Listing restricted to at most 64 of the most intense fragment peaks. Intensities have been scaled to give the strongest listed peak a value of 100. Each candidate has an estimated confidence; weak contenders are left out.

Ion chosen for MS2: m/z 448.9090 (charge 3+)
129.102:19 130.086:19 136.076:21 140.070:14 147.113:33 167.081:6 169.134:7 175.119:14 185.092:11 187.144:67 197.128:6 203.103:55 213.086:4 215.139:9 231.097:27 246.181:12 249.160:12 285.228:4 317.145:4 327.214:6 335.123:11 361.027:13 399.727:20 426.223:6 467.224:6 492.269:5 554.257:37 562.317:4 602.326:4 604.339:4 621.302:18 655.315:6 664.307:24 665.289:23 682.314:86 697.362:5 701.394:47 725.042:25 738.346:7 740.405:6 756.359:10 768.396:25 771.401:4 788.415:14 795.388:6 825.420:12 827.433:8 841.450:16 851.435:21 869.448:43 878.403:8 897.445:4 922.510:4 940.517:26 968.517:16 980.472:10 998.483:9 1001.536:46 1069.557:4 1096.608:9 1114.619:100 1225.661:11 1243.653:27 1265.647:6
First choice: TEIGRPESGATVK (confident)
Modified residues: none
Formula: C56H97N17O21
Intensity explained: 36%
Precursor neutral mass: 1343.705 Da
Order not shown by the fragments: G4-R5, P6-E7, S8-A10
Assignments:
y1-H2O	129.102
y1-NH3	130.086
y1	147.113
a2	203.103
b2-H2O	213.086
b2	231.097
y2	246.181
internal SGAT	317.145
internal IGR	327.214
y10-H2O++	492.269
y6	562.317
y8	788.415
b10-H2O	980.472
b10	998.483
y10	1001.536
y11-H2O	1096.608
y11	1114.619
y12-H2O	1225.661
y12	1243.653

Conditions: Spermatostyles microdissected from seminal vesicles, sperm removed, solubilised in Laemmli buffer, separated by SDS-PAGE into 4 slices, in-gel trypsin digestion; nanoLC C18 90 min gradient on Orbitrap Fusion Lumos, data-dependent top-20 CID MS/MS. Conditions of this sample: organism: Cuerna striata; material: spermatostyles (pooled from several males); extract: SDS-PAGE gel slice, in-gel tryptic digest; fraction: gel slice 3. Proteins were digested with trypsin. The mass spectrometer used for acquisition was Orbitrap Fusion Lumos.